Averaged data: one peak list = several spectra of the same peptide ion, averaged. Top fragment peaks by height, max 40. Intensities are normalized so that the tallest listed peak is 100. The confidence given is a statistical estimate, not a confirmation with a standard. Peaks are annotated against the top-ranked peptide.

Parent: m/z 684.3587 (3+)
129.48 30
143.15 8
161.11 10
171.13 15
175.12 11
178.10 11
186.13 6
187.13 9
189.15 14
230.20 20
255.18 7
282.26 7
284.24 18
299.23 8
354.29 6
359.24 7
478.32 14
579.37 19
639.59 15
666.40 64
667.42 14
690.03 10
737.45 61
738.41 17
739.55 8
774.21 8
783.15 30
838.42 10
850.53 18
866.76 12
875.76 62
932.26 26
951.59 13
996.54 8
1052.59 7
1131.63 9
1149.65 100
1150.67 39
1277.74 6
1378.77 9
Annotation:
y1+: 175.12
y4+: 478.32
y5+: 579.37
y6+: 666.40
y7+: 737.45
y8+: 850.53
y9+: 951.59
y10+: 1052.59
y11+: 1149.65
y12+: 1277.74
y12++: 639.59
y13+: 1378.77
y13++: 690.03
y15++: 783.15
y17++: 875.76
y18++: 932.26
b2+: 189.15
b4+: 359.24
y11-H2O+: 1131.63
y15-H2O++: 774.21
y17-H2O++: 866.76
b2-H2O+: 171.13
b3-H2O+: 284.24
a2+: 161.11
y6+ M+1: 667.42
y7+ M+1: 738.41
y11+ M+1: 1150.67
Interpretation: STLGQSVTKPTTLASTSSER (confidence 0.99)
Molecular formula: C84H147N25O34

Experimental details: Sample source (organism): Zea mays. Fragmentation method: HCD. Expect fragment mass errors of up to 0.5 m/z.